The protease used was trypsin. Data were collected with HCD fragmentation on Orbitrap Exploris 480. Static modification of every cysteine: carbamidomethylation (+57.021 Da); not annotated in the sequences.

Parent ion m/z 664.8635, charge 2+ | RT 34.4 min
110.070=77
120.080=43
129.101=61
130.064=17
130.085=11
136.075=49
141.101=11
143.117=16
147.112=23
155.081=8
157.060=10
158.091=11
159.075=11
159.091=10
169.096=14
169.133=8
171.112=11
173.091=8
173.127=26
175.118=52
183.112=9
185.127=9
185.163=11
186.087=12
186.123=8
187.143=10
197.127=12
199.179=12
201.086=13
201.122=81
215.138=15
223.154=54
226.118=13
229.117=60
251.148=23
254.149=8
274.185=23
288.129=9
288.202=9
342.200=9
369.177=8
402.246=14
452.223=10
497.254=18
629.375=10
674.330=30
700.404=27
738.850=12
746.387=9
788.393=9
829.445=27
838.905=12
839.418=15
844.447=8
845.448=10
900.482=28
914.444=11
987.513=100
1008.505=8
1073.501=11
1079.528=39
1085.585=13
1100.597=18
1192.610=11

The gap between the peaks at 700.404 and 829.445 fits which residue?
The spacing of 129.041 matches glutamate (E), whose residue mass is 129.043.

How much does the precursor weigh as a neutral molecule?
1327.712 Da; that is (m/z − 1.00728) times 2.

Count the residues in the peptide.
A total of 13 residues.

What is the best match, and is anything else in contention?
DLISAEANIGVAR (prob. 99%)

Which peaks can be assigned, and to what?
158.09 = y1-NH3, 175.12 = y1, 201.12 = a2, 229.12 = b2, 342.20 = b3, 402.25 = y4, 700.40 = y7, 829.45 = y8, 900.48 = y9, 987.51 = y10, 1100.60 = y11

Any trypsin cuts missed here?
Missed cleavages: none.

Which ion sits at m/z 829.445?
Identity of m/z 829.445: y8 - the last 8 residues (EANIGVAR), charge 1+.

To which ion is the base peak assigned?
The ion observed at m/z 987.513 is y10. It represents the last 10 residues (SAEANIGVAR), charge 1+.